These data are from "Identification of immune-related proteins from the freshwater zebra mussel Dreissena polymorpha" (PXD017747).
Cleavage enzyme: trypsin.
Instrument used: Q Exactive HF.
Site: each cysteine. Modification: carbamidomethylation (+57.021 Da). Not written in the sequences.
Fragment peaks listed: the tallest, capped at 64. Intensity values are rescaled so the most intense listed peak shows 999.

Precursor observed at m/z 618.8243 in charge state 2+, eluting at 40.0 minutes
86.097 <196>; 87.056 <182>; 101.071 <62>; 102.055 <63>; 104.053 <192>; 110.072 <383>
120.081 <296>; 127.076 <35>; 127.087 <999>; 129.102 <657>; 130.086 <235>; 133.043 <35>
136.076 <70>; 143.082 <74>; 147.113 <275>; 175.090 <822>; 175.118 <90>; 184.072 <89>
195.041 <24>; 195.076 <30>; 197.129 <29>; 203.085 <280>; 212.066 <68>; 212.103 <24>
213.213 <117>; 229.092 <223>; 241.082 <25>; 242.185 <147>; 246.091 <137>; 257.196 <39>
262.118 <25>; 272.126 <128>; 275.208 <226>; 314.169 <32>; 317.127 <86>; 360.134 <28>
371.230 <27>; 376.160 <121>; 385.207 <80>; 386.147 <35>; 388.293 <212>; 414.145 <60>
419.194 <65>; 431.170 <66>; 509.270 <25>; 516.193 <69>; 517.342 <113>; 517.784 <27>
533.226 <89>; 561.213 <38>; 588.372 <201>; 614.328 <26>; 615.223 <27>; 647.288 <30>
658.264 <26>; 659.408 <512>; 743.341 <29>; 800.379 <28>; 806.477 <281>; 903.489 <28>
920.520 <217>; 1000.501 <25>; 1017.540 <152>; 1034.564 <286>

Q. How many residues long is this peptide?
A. It has 11 residues.

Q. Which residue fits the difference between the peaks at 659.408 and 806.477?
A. A difference of 147.069 is observed; it matches phenylalanine (F), residue mass 147.068.

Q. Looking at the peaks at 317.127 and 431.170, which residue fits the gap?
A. The spacing comes out at 114.043. That corresponds to asparagine (N), residue mass 114.043.

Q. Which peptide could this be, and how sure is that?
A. AMNNFAAELKK [secure, 99%]

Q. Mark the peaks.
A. y(1)+ +K = 147.113, y(2)+ +K = 275.208, y(3)+ +L = 388.293, y(5)+ +AE = 588.372, y(6)+ +A = 659.408, y(7)+ +F = 806.477, y(8)+ +N = 920.520, y(9)+ +N = 1034.564, y(9)++ = 517.784, b(2)+ +AM = 203.085, b(3)+ +N = 317.127, b(4)+ +N = 431.170, y(1)-H2O+ = 129.102, y(1)-NH3+ = 130.086, y(2)-H2O+ = 257.196, y(8)-NH3+ = 903.489, y(9)-NH3+ = 1017.540, y(9)-NH3++ = 509.270, b(4)-NH3+ = 414.145, b(5)-NH3+ = 561.213, a(2)+ = 175.090, int AA = 143.082, int NN = 229.092, int LK = 242.185, int MN = 246.091, int NF = 262.118, int AAE = 272.126, int AEL = 314.169, int MNN = 360.134, int ELK = 371.230, int NNF = 376.160, int AAEL = 385.207, int FAAE = 419.194, imm L/I = 86.097, imm N = 87.056, imm E = 102.055, imm M = 104.053, imm F = 120.081

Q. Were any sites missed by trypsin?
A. The enzyme failed to cut after K10, giving a count of 1.

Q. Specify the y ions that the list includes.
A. y1, y2, y3, y5, y6, y7, y8 and y9.

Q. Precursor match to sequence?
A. Theoretical m/z = 618.8239, thus error = +0.6 ppm.